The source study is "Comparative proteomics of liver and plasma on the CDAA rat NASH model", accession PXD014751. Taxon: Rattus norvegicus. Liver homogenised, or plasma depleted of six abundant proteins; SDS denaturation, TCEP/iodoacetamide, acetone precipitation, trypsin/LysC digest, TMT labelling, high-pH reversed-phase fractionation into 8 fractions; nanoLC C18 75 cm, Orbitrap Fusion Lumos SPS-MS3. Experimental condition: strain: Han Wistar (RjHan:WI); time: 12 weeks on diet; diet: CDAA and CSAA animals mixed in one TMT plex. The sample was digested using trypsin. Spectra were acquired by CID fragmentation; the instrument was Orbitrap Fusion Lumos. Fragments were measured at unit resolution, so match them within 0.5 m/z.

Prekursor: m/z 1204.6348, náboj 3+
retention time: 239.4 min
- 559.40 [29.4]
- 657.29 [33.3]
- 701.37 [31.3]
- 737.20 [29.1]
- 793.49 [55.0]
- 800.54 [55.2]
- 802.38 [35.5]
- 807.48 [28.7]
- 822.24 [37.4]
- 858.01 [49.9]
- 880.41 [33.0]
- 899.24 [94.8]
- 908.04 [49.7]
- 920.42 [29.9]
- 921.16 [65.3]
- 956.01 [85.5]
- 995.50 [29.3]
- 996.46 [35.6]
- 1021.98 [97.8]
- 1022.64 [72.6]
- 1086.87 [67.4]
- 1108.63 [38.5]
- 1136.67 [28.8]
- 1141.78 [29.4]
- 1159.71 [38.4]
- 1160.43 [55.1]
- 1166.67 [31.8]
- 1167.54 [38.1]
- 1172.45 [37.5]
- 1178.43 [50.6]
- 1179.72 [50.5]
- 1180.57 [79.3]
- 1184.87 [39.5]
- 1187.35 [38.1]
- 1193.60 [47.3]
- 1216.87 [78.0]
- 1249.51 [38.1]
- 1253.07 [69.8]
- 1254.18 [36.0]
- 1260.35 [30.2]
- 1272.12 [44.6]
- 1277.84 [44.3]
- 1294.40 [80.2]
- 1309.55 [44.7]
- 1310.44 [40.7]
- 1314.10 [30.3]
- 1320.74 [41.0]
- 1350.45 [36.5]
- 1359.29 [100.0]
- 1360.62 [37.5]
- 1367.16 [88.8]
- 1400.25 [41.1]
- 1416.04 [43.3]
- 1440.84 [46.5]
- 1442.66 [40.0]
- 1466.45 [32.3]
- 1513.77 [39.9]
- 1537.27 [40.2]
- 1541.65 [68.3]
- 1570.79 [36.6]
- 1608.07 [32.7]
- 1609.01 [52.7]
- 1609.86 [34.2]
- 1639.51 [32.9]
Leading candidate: [+229.1629]-GYK[+229.1629]IPVIENLGATLDQFDAIDFSDNEIR (confidence 99%)
Calculated monoisotopic mass: 3610.8925 Da | Precursor error: -2.7 ppm | Matched intensity: 19% | Bond coverage: 10 of 27 | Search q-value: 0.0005 | Measured neutral mass: 3610.883 Da | Order not fixed by the main ion series: G1-K3, P5-N9, L10-G11, A12-F17, F22-D24, N25-R28
Peak labels: b9++ 737.20, b3 807.48, b11++ 822.24, y7 880.41, b4 920.42, y8 995.50, y9 1108.63, b17++ 1159.71, y10 1179.72, b19++ 1253.07, b20++ 1309.55, b21++ 1367.16, b24++ 1541.65